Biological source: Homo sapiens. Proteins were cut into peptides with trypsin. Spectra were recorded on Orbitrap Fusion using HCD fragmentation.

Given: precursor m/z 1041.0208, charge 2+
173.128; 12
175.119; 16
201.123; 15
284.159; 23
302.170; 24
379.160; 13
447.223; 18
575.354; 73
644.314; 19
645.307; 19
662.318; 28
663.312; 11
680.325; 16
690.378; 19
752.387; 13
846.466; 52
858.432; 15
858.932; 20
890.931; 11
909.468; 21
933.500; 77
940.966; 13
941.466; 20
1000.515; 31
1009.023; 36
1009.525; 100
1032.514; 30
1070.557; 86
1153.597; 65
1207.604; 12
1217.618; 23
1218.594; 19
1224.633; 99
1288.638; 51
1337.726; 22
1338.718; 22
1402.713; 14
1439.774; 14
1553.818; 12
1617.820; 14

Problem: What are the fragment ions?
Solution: 173.128 a2 | 175.119 y1 | 201.123 b2 | 284.159 b3-H2O | 302.170 b3 | 379.160 int. TYN | 447.223 b4-H2O | 575.354 y5 | 662.318 b6-H2O | 680.325 b6 | 690.378 y6 | 846.466 y8 | 933.500 y9 | 940.966 y17++ | 941.466 y17++ 13C | 1009.023 precursor-CH4SO++ | 1032.514 precursor-NH3++ | 1070.557 y10 | 1153.597 y11-CH4SO | 1224.633 y12-CH4SO | 1288.638 y12

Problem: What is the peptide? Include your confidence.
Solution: SLTYNTIAM(+15.99)HSGVDTSVLR, almost certain, 99%

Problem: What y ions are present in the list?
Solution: y1, y5, y6, y8, y9, y10, y12 and y17.

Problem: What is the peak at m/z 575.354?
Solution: m/z 575.354 represents y5, namely the last 5 residues (TSVLR), charge 1+.

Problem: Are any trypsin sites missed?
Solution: Missed cleavages: none.